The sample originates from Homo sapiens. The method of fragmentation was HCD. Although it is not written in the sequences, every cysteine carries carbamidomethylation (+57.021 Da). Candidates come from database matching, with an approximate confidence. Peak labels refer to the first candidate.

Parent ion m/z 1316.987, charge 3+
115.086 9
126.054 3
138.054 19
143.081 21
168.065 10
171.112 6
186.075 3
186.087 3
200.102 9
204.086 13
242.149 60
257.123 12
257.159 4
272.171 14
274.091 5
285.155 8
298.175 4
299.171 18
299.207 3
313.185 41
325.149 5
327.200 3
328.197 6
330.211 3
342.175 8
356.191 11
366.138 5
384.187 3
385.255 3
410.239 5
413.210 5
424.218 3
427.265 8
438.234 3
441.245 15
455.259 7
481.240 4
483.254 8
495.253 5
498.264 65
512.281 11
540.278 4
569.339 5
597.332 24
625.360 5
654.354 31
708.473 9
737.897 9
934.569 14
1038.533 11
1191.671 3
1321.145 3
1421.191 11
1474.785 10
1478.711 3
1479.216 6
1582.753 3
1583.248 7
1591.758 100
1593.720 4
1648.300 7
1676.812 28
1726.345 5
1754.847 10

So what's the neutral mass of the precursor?
By the relation M = (m/z − 1.00728) × 3, M is 3947.939 Da.

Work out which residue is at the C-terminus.
That is arginine (R).

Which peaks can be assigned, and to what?
a1 115.086, b1 143.081, int VA 171.112, int QG 186.087, int AQ 200.102, b2 242.149, int AQG 257.123, y2 272.171, int QGV 285.155, int VAQ 299.171, b3 313.185, int GVGI 327.200, int QGVG 342.175, int VAQG 356.191, y3 385.255, b4-NH3 424.218, b4 441.245, b5-NH3 481.240, b5 498.264, a6 569.339, b6 597.332, b7 654.354, y6 708.473, y13++ 737.897, y8 934.569, y18++ 1038.533, y10 1191.671, y23++ 1321.145, y25++ 1421.191, y13 1474.785, y26++ 1478.711, y26++ isotope 1479.216, y28-H2O++ 1582.753, y28-NH3++ 1583.248, y28++ 1591.758, y29++ 1648.300, y30++ 1676.812, y32++ 1754.847

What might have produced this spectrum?
(carb)-VVAQGVGIPEDSIFTMADRGECVPGEQEPEPILIPR (prob. 0.99)

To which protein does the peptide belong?
Protein AMBP (AMBP, P02760), residues 167 to 202.

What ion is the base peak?
m/z 1591.758 is identified as y28++, representing the last 28 residues (PEDSIFTMADRGECVPGEQEPEPILIPR), charge 2+.

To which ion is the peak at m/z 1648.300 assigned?
For m/z 1648.300, the assignment is y29++: the last 29 residues (IPEDSIFTMADRGECVPGEQEPEPILIPR), charge 2+.